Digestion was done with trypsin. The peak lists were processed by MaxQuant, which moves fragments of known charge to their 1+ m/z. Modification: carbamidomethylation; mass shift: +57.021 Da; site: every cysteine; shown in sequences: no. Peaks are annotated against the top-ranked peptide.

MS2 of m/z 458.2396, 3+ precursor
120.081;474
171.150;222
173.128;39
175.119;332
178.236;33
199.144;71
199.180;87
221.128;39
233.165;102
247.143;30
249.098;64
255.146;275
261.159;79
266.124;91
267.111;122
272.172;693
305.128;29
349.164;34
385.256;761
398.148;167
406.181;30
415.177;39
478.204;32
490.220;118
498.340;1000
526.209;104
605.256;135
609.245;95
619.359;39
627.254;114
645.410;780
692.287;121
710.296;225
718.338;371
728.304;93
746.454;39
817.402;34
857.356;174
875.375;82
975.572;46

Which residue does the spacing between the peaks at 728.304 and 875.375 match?
The peaks are 147.071 apart, matching phenylalanine (F) with residue mass 147.068.

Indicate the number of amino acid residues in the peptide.
Length: 11 residues.

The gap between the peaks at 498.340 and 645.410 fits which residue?
Taking the difference yields 147.070, in agreement with phenylalanine (F), residue mass 147.068.

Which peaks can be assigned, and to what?
y1: 175.119
y2: 272.172
y3: 385.256
y4: 498.340
y5: 645.410
y6: 746.454
y8: 975.572
b3: 398.148
b4: 526.209
b5: 627.254
b6: 728.304
b7: 875.375
y2-NH3: 255.146
b5-H2O: 609.245
b5-H2O²⁺: 305.128
b6-H2O: 710.296
b7-H2O: 857.356
int(FI-CO): 233.165
int(EH-H2O): 249.098
int(FI): 261.159
int(HQ): 266.124
int(EH): 267.111
imm F: 120.081

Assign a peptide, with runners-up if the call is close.
MEHQTTFIIPR
P(correct): 99%

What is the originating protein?
tRNA (Guanine-N(7)-)-methyltransferase non-catalytic subunit wuho (LOC113500666, A0A7E5W9K8, Trichoplusia ni), residues 74 to 84.